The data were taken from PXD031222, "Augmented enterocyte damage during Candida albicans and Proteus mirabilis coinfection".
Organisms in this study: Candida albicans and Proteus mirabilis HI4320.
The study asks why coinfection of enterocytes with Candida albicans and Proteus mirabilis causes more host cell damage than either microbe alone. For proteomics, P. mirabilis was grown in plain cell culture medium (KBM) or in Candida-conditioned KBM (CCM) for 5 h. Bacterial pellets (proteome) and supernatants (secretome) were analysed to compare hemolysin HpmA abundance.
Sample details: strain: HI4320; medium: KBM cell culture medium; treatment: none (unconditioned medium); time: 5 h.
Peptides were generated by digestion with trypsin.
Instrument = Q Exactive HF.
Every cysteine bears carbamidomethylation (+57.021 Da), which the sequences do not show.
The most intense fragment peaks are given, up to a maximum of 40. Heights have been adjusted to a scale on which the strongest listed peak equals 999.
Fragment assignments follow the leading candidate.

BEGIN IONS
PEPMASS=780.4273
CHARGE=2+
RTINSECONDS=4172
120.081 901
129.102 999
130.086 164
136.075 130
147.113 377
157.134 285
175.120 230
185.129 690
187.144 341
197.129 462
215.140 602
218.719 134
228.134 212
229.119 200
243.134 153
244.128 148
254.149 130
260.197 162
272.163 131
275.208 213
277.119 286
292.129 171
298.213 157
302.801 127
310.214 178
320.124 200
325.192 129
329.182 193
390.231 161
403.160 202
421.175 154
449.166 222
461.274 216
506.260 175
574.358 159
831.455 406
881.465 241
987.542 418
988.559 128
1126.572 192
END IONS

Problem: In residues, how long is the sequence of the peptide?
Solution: 15 residues in total.

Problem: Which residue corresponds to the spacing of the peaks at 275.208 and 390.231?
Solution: The peaks are 115.023 apart, matching aspartate (D) with residue mass 115.027.

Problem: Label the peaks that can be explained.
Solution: 147.113 (y1), 275.208 (y2), 390.231 (y3), 461.274 (y4), 574.358 (y5), 831.455 (y8), 987.542 (y10), 215.140 (b2), 129.102 (y1-H2O), 130.086 (y1-NH3), 197.129 (b2-H2O), 310.214 (b3-H2O), 187.144 (a2), 329.182 (TLN internal)

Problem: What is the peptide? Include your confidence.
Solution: ITLNMGVGEAIADKK
Estimated confidence: almost certain

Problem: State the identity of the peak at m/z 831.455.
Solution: Ion y8 is the peak at m/z 831.455: the last 8 residues (GEAIADKK), charge 1+.

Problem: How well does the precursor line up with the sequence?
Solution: The error is +0.7 ppm relative to the theoretical m/z of 780.4267.

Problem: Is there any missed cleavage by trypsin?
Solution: 1, on the C-terminal side of K14.